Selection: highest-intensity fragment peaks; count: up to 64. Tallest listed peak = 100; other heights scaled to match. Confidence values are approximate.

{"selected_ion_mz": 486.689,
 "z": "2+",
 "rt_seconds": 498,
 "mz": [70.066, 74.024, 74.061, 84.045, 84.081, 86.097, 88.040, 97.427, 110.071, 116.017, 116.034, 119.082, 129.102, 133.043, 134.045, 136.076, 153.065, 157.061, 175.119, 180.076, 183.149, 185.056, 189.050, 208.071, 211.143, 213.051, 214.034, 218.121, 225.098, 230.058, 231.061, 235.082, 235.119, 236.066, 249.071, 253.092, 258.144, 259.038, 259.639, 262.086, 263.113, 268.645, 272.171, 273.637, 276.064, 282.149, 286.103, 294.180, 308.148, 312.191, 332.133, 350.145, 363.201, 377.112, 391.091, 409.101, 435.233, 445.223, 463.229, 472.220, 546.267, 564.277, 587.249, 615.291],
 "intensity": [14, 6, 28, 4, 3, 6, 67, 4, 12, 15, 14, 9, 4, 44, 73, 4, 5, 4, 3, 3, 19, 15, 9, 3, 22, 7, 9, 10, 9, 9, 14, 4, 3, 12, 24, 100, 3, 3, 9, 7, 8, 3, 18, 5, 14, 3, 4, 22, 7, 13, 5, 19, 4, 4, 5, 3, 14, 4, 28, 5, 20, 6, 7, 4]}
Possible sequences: {"DHPLTC[Carbamidomethyl]DD": 0.99}
PTMs: carbamidomethylation on C6
Theoretical neutral mass: 971.3655 Da
Intensity explained: 75%
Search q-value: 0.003
Precursor neutral mass: 971.363 Da
Termini: one end was not made by the enzyme
Order not fixed by the main ion series: D1-H2
Assignments:
- 134.05: y1+
- 249.07: y2+
- 409.10: y3+
- 253.09: b2+
- 350.15: b3+
- 463.23: b4+
- 564.28: b5+
- 116.03: y1-H2O+
- 231.06: y2-H2O+
- 391.09: y3-H2O+
- 235.08: b2-H2O+
- 332.13: b3-H2O+
- 445.22: b4-H2O+
- 546.27: b5-H2O+
- 273.64: b5-H2O++
- 88.04: a1+
- 225.10: a2+
- 435.23: a4+
- 183.15: internal PL-CO
- 211.14: internal PL
- 235.12: internal HP
- 262.09: internal TC[Carbamidomethyl]
- 276.06: internal C[Carbamidomethyl]D
- 294.18: internal PLT-H2O
- 312.19: internal PLT
- 377.11: internal TC[Carbamidomethyl]D
- 472.22: internal PLTC[Carbamidomethyl]
- 587.25: internal PLTC[Carbamidomethyl]D
- 70.07: imm P
- 74.06: imm T
- 86.10: imm L/I
- 110.07: imm H
- 133.04: imm C(cam)

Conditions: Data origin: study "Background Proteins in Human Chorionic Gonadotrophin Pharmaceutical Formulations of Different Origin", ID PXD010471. The sample is from Homo sapiens. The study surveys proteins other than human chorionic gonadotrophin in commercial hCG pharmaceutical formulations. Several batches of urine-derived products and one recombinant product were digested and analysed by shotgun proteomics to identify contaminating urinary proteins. Protease: trypsin. These are HCD spectra acquired on Q Exactive.